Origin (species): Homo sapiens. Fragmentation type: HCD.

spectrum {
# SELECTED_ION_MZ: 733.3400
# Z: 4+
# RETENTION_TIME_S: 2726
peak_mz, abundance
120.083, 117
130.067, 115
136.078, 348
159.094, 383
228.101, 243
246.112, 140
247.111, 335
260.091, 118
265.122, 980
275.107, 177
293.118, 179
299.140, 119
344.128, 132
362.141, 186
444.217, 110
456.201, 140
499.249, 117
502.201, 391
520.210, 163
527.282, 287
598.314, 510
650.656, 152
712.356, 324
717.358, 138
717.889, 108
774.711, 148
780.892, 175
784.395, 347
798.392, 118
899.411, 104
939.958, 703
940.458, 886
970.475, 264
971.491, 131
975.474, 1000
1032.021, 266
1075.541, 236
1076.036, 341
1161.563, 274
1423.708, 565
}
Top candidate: EYSGTAGDSLAGNFHPEVQWWASHQR [90%]
Mods: none; Chemical formula: C130H180N38O41; Mass error: +4.8 ppm; Explained intensity: 84%; Bonds covered: 13 of 25; Organism: Homo sapiens; Order taken from the database: E1-Y2, S3-T5, G7-D8, G12-F14, P16-Q19, S23-R26
Labelled peaks:
120.083 imm(F)
136.078 imm(Y)
159.094 imm(W)
228.101 int(SGT-H2O)
246.112 int(SGT)
260.091 int(GDS)
265.122 a2
275.107 b2-H2O
293.118 b2
362.141 b3-H2O
520.210 b5-H2O
527.282 y4
598.314 y5
650.656 y16^3
712.356 y11^2
717.358 y18^3
774.711 y20^3
780.892 y12^2
784.395 y6
798.392 y21^3
939.958 y15^2
940.458 y15^2 isotope
970.475 y7
975.474 y16^2
1032.021 y17^2
1075.541 y18^2
1076.036 y18^2 isotope
1161.563 y20^2
1423.708 y11